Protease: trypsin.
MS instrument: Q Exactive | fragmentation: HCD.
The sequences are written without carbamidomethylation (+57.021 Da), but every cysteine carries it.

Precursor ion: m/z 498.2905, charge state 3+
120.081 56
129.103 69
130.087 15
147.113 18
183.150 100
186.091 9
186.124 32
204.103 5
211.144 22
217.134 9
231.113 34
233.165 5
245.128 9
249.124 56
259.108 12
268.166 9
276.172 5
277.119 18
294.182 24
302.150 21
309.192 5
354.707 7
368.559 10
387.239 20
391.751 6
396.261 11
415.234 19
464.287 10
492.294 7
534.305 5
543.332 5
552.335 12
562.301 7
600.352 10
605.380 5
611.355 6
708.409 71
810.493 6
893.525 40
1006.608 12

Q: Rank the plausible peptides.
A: EFLPIGKPFGIFK - 99%

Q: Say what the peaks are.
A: immonium F = 120.081, y1-H2O = 129.103, y1-NH3 = 130.087, y1 = 147.113, internal LP-CO = 183.150, internal GK = 186.124, internal LP = 211.144, internal PF-CO = 217.134, internal PF = 245.128, a2 = 249.124, b2-H2O = 259.108, internal PIG = 268.166, y2-H2O = 276.172, b2 = 277.119, y2 = 294.182, internal PFG = 302.150, y6 2+ = 354.707, y10 3+ = 368.559, internal PIGK = 396.261, internal PFGI = 415.234, y4 = 464.287, y10 2+ = 552.335, internal PFGIF = 562.301, y5 = 611.355, y6 = 708.409, y8 = 893.525, y9 = 1006.608